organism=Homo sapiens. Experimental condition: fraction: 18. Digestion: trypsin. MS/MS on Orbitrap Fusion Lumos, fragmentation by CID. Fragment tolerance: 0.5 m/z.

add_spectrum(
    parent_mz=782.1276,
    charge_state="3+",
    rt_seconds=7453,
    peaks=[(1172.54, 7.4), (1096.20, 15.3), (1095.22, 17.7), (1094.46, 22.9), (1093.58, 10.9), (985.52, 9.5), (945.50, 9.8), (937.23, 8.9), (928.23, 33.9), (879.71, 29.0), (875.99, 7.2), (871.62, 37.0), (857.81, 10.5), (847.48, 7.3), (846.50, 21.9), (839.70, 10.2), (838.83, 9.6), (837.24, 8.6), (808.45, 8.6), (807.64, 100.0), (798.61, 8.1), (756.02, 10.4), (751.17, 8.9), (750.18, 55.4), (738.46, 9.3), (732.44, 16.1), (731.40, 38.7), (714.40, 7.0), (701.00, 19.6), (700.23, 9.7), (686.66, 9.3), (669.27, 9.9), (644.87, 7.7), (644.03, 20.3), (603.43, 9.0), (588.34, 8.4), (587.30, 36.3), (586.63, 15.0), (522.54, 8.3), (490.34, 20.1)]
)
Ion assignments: 490.34 [y2], 603.43 [y3], 731.40 [y4], 846.50 [y5], 945.50 [y6], 701.00 [y10^2], 879.71 [y11^2], 937.23 [y12^2], 522.54 [b5^2], 644.03 [b7^2], 750.18 [b9^2], 807.64 [b10^2], 871.62 [b11^2], 928.23 [b12^2], 985.52 [b13^2], 714.40 [y4-17], 798.61 [b10-18^2], 587.30 [b3 or y8^2], 732.44 [y4+i], 847.48 [y5+i]
Proposed peptide: [TMT6plex]-LEDK[TMT6plex]VENLVDQLNK[TMT6plex] (0.99)
Elemental formula: C95[13C]12H181N22[15N]3O32
Precursor error: -0.4 ppm
From protein: Thyroid receptor-interacting protein 11 (TRIP11, Q15643)
Order not fixed by the main ion series: L1-E2, E6-N7